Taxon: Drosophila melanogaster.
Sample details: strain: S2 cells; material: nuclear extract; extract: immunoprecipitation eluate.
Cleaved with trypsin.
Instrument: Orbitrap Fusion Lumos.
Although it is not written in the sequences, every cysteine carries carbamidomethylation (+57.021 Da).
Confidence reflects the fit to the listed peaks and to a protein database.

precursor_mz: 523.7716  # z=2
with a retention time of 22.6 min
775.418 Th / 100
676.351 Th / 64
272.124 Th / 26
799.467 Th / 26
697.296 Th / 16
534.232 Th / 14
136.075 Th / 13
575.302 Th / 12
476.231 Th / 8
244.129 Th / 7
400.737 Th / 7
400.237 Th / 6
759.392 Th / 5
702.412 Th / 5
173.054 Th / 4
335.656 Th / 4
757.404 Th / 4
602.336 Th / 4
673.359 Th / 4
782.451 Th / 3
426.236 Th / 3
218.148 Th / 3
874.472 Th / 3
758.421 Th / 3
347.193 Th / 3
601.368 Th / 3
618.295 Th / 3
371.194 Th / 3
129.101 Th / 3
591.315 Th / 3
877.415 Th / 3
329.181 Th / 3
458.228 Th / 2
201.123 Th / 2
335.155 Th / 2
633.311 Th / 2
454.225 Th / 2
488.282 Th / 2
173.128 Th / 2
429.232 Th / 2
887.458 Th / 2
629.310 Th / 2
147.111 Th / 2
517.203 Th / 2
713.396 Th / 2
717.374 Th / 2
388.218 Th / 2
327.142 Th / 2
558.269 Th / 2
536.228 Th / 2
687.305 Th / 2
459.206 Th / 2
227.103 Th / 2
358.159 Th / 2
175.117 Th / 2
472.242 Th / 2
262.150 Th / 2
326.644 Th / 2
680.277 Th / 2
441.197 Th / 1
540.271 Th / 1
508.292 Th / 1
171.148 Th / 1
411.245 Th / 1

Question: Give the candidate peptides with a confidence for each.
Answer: {"N[+0.9840]GVVTVEEAK": 0.98}

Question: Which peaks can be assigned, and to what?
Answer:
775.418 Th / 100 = y(7)
676.351 Th / 64 = y(6)
272.124 Th / 26 = b(3)
799.467 Th / 26 = n/a
697.296 Th / 16 = n/a
534.232 Th / 14 = n/a
136.075 Th / 13 = n/a
575.302 Th / 12 = y(5)
476.231 Th / 8 = y(4)
244.129 Th / 7 = a(3)
400.737 Th / 7 = n/a
400.237 Th / 6 = n/a
759.392 Th / 5 = n/a
702.412 Th / 5 = n/a
173.054 Th / 4 = b(2)
335.656 Th / 4 = n/a
757.404 Th / 4 = y(7)-H2O
602.336 Th / 4 = n/a
673.359 Th / 4 = n/a
782.451 Th / 3 = n/a
426.236 Th / 3 = n/a
218.148 Th / 3 = y(2)
874.472 Th / 3 = y(8)
758.421 Th / 3 = n/a
347.193 Th / 3 = y(3)
601.368 Th / 3 = n/a
618.295 Th / 3 = n/a
371.194 Th / 3 = b(4)
129.101 Th / 3 = y(1)-H2O
591.315 Th / 3 = n/a
877.415 Th / 3 = n/a
329.181 Th / 3 = y(3)-H2O
458.228 Th / 2 = y(4)-H2O
201.123 Th / 2 = y(2)-NH3
335.155 Th / 2 = n/a
633.311 Th / 2 = n/a
454.225 Th / 2 = b(5)-H2O
488.282 Th / 2 = n/a
173.128 Th / 2 = n/a
429.232 Th / 2 = y(8)-NH3²⁺
887.458 Th / 2 = n/a
629.310 Th / 2 = n/a
147.111 Th / 2 = y(1)
517.203 Th / 2 = n/a
713.396 Th / 2 = n/a
717.374 Th / 2 = n/a
388.218 Th / 2 = y(7)²⁺
327.142 Th / 2 = n/a
558.269 Th / 2 = y(5)-NH3
536.228 Th / 2 = n/a
687.305 Th / 2 = n/a
459.206 Th / 2 = y(4)-NH3
227.103 Th / 2 = n/a
358.159 Th / 2 = internal-VEE
175.117 Th / 2 = n/a
472.242 Th / 2 = b(5)
262.150 Th / 2 = n/a
326.644 Th / 2 = n/a
680.277 Th / 2 = n/a
441.197 Th / 1 = n/a
540.271 Th / 1 = n/a
508.292 Th / 1 = n/a
171.148 Th / 1 = n/a
411.245 Th / 1 = n/a

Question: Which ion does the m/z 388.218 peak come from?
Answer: Assignment for m/z 388.218: y(7)²⁺, i.e. the last 7 residues (VTVEEAK), charge 2+.